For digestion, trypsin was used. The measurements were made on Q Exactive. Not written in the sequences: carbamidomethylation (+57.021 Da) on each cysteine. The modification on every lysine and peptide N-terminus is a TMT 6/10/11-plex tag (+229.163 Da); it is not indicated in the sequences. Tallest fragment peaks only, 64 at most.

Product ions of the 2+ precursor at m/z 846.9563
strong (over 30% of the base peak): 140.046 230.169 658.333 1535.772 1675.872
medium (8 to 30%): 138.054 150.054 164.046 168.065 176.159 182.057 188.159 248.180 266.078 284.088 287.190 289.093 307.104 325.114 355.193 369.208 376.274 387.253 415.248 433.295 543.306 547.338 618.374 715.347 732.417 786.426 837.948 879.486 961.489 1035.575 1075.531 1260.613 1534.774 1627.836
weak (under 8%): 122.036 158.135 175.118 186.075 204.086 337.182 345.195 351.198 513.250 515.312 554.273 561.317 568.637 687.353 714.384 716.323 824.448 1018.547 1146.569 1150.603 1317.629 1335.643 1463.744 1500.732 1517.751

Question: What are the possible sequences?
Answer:
  GQQN(deam)GVFNANGK: 99%

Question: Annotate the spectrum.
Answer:
tag ion	230.169
b4	658.333
y8	1035.575
y2	433.295
y1	376.274
b2	415.248
y6	879.486
b1	287.190
b8	1075.531
y4	618.374
b3	543.306
y5	732.417
y3	547.338
b7	961.489
parent-H2O++	837.948
b10	1260.613
a2	387.253
y9	1150.603
b9	1146.569
y8-NH3	1018.547
a3	515.312
b11	1317.629